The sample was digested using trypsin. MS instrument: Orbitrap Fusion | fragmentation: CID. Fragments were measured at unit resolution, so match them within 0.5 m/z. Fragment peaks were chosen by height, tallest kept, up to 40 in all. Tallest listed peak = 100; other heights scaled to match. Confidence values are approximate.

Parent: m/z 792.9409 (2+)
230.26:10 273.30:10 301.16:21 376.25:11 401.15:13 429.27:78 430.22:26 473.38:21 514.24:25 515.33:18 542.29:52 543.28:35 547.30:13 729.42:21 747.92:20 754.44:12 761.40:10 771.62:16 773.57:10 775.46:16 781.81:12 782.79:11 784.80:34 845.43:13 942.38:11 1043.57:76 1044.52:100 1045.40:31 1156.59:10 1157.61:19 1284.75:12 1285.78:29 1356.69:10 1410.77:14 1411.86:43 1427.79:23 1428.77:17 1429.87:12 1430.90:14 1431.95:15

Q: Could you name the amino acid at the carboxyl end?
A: That is arginine (R).

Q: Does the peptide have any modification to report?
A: Yes, the following: a TMT 6/10/11-plex tag on the N-terminus and carbamidomethylation on C7.

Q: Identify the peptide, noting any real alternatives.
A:
1. [TMT6plex]-AQLPAAC[Carbamidomethyl]IQIDR (0.99)

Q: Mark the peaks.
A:
429.27	b2
1043.57	y9
542.29	b3
784.80	prec-NH3^2
430.22	b2 iso1
514.24	y4-NH3 or a3
301.16	b1
1410.77	b11
401.15	a2
1284.75	y11
1156.59	y10
273.30	a1

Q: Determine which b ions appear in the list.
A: b1, b2, b3 and b11.

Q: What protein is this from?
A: Autophagy-related protein 27 (PAPYR_4120, A0ABQ8UKJ7), residues 79 to 90.

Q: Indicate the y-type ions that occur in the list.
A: y9, y10 and y11.

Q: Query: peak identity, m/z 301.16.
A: What appears at m/z 301.16 is b1, namely the first residue (A), charge 1+.